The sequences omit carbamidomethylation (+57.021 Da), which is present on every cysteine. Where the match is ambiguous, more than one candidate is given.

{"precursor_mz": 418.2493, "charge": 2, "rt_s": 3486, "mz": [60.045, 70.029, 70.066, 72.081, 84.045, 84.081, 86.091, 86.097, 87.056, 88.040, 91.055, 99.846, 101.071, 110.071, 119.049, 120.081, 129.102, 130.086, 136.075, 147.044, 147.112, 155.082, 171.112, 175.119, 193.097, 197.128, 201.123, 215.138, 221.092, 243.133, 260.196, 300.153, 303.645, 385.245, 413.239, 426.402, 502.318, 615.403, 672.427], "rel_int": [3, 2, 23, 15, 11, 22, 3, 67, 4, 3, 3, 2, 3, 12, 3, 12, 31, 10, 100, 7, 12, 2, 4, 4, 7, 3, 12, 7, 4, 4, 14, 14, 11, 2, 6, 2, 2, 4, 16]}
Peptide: YGLEILK
Probability: 99%
Alternative assignments: none
Modifications: none
Chemical formula: C40H66N8O11
Calculated monoisotopic mass: 834.4851 Da
Mass error: -1.3 ppm
From protein: Single-stranded-DNA-specific exonuclease RecJ (recJ, A0AAX1K3K9)
Protein positions: 245-251
Observed mass: 834.484 Da
Peak assignments:
84.045 E-H2O immonium
84.081 K-NH3 immonium
86.097 L/I immonium
129.102 y1-H2O
130.086 y1-NH3
136.075 Y immonium
147.112 y1
171.112 int. GL
193.097 a2
215.138 int. LE-CO
221.092 b2
243.133 int. LE
260.196 y2
300.153 int. GLE
413.239 int. GLEI
502.318 y4
615.403 y5
672.427 y6

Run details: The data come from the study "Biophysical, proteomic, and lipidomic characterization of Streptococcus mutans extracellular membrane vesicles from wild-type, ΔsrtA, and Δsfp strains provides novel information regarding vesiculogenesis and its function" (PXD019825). Organism of origin: Streptococcus mutans serotype C. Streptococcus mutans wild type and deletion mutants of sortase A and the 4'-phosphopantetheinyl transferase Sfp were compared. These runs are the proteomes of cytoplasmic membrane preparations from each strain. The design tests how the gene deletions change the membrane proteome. Recorded for this sample: material: cytoplasmic membrane; medium: Terleckyj defined medium; genotype: srtA deletion. Protease used: trypsin. Spectra from Q Exactive HF.